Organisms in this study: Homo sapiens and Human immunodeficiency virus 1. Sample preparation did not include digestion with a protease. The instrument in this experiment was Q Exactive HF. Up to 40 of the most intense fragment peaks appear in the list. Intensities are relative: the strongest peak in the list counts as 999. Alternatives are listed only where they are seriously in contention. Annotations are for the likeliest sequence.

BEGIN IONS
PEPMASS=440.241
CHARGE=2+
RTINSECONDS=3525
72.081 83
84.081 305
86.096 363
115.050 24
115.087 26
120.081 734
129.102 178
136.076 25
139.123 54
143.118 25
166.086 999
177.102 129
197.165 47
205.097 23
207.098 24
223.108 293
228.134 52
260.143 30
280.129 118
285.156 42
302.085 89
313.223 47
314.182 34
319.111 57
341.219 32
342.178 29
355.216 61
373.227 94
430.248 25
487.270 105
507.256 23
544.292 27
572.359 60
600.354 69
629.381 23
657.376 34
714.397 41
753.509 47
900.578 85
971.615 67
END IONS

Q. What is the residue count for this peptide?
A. Its length is 9 residues.

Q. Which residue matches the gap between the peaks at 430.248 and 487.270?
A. Observed 57.022, residue mass 57.021, matched to glycine (G).

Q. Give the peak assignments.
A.
- y1, 166.086
- y2, 223.108
- y3, 280.129
- y6, 507.256
- b2, 260.143
- b3, 373.227
- b4, 430.248
- b5, 487.270
- b6, 600.354
- b7, 657.376
- b8, 714.397
- y2-H2O, 205.097
- b3-H2O, 355.216
- a6, 572.359
- a7, 629.381
- internal GG, 115.050
- internal IGG, 228.134
- internal GGIG, 285.156
- internal IGGI, 341.219
- imm(K-NH3), 84.081
- imm(L/I), 86.096
- imm(F), 120.081

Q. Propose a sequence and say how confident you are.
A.
- KMIGGIGGF 99%